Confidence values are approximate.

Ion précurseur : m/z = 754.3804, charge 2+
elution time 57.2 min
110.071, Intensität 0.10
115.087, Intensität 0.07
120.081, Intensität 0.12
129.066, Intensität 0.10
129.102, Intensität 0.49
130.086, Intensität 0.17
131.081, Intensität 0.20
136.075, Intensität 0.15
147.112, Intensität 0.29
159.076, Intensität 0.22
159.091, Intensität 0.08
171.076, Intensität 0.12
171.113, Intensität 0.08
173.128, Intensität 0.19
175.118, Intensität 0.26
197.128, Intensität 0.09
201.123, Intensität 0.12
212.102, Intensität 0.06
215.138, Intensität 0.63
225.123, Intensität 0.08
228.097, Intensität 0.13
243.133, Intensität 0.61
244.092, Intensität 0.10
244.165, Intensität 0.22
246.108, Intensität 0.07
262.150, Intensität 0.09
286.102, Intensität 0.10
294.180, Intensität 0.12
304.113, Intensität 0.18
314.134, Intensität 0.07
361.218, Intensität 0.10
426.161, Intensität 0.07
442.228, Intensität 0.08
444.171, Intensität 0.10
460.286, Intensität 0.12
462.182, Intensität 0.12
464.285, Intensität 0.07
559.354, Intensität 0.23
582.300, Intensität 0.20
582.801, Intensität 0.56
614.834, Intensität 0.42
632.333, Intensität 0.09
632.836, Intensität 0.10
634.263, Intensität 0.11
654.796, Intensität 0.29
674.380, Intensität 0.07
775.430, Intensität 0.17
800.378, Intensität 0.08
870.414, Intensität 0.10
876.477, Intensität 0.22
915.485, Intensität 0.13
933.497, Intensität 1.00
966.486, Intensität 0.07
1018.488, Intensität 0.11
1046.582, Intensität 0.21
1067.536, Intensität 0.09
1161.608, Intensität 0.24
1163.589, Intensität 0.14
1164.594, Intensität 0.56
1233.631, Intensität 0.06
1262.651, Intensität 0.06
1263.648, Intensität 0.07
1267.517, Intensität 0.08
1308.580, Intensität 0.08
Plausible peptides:
  SASTDLGTTDVVVSR [99%]
Monoisotopic mass: 1506.7526 Da
Intensity explained: 35%
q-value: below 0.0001
From protein: R3H domain containing 2 (R3HDM2, A0A671Y1B7)
Residues: 933-947
Taxon: Sparus aurata
Stretches of unproven order: S1-A2
Ion assignments: [(131.081, "a2"), (159.076, "b2"), (175.118, "y1"), (228.097, "b3-H2O"), (246.108, "b3"), (262.150, "y2"), (286.102, "internal STD-H2O"), (304.113, "internal STD"), (361.218, "y3"), (444.171, "b5-H2O"), (460.286, "y4"), (462.182, "b5"), (559.354, "y5"), (674.380, "y6"), (775.430, "y7"), (876.477, "y8"), (915.485, "y9-H2O"), (933.497, "y9"), (1046.582, "y10"), (1161.608, "y11"), (1262.651, "y12"), (1263.648, "y12 M+1")]

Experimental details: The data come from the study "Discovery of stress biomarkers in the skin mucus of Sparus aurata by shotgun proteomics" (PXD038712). Organism(s): Sparus aurata. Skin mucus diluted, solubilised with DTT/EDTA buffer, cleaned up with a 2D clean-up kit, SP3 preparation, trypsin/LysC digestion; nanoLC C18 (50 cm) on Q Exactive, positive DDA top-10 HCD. Recorded for this sample: material: skin mucus; treatment: hypoxia. Digest: trypsin. The instrument in this experiment was Q Exactive.